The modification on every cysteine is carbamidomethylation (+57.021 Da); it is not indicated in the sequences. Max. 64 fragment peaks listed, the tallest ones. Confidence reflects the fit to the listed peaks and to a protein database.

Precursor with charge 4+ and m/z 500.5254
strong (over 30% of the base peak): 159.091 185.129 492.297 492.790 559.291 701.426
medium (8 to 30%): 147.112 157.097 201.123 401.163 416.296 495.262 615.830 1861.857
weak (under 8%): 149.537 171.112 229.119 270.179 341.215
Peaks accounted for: 147.112 y1 +K, 416.296 y3 +LR, 701.426 y6 +GLD, 495.262 y8²⁺ +CQ, 559.291 y10²⁺ +GA, 615.830 y11²⁺ +L, 157.097 b2 +GV, 270.179 b3 +L, 341.215 b4 +A, 171.112 internal LG, 185.129 internal LA, 201.123 internal LD-CO, 229.119 internal LD, 159.091 Imm-W
Peptide call: GVLAIEWLGACQGLDLRK
P(correct): 99%
Molecular formula: C89H147N25O25S
Calculated mass: 1998.0721 Da
Intensity explained: 68%
Cleavages seen: 9 of 17
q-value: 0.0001
Protein: Histidine ammonia-lyase (hutH, Q88CZ7)
Protein positions: 437-454
Organism: Pseudomonas putida

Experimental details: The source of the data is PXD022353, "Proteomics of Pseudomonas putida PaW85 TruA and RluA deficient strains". Sample from Pseudomonas putida KT2440. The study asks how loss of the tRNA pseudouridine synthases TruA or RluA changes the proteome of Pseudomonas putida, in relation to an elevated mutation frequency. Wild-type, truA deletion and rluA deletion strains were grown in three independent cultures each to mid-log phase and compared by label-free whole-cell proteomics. Experimental condition: strain: PaW85 (KT2440 isogenic); material: whole cells; genotype: truA deletion; medium: M9 glucose + casamino acids; time: mid-log phase. Digestion: trypsin. The measurements were made on LTQ Orbitrap XL.